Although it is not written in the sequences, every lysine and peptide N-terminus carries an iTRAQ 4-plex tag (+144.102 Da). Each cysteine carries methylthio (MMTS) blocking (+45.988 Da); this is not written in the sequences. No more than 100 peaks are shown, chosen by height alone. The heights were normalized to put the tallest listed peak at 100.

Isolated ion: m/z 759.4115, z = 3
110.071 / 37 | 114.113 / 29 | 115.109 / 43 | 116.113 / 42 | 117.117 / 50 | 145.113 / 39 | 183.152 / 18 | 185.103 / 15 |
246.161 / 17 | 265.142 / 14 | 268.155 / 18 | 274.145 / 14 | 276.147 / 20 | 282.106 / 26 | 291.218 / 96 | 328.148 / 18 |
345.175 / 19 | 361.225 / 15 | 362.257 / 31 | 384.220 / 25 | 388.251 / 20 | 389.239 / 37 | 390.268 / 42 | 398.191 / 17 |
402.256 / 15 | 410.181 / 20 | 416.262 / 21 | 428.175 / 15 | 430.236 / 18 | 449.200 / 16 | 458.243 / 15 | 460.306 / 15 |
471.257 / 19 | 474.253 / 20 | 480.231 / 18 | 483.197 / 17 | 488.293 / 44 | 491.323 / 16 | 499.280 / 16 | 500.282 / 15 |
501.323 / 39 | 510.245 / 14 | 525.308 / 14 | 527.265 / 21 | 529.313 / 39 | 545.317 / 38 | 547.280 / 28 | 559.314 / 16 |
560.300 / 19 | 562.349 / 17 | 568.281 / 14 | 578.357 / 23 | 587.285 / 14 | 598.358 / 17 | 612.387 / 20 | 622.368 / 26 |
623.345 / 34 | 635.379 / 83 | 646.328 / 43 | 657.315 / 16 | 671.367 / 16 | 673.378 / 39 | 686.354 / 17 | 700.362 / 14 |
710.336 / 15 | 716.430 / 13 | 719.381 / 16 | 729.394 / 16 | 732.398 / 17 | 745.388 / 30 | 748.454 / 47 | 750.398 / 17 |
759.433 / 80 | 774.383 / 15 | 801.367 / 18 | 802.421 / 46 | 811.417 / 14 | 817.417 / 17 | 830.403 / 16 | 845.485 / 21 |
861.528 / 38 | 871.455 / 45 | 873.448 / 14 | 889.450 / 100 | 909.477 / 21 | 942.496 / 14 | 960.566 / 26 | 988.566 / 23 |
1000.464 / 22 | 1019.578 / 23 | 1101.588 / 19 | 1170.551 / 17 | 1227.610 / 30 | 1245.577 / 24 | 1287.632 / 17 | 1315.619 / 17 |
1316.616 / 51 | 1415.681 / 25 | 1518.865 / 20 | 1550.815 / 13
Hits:
- MIVGQESPDSGAVILGSTVK 99%
Chemical formula: C93[13C]6H170N24[15N]2O32S
Explained intensity: 31%
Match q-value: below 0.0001
Protein's organism: Acidithiobacillus ferrooxidans
Measured neutral mass: 2275.213 Da
Annotated peaks:
mz,ion
889.450,b7
635.379,y5
1316.616,b12
117.117,reporter
748.454,y6
802.421,b6
488.293,b3
115.109,reporter
116.113,reporter
673.378,b5
545.317,b4
114.113,reporter
1415.681,b13
1245.577,b11
578.357,y4
276.147,b1
345.175,int GSTV
1170.551,b10-H2O
729.394,y14-NH3++
491.323,y3
428.175,int PDSGA
460.306,a3

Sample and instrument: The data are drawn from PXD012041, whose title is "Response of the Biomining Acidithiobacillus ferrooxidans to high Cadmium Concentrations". Taxonomy: Acidithiobacillus ferrooxidans ATCC 53993. The peptides come from proteins digested with trypsin. Instrument of acquisition: TripleTOF 5600.